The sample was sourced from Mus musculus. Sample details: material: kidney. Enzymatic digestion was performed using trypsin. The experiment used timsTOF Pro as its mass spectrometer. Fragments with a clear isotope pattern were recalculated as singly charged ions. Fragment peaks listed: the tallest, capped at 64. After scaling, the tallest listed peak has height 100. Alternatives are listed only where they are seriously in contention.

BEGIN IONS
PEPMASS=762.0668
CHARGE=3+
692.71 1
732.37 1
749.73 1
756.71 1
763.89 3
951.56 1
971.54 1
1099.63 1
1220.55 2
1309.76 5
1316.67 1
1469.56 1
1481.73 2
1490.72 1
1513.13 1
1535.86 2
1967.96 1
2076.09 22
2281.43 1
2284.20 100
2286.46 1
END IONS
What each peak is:
mz,ion
692.71,y17 3+
951.56,y9
1220.55,b9
1967.96,b16
2076.09,y17
2284.20,parent
Interpretation: AHPDK[hydroxyisobutyryl]DWFHLVGLLHDLGK
Probability correct: 35%
Alternative assignments: another sequence or form 65%
Neutral mass: 2283.179 Da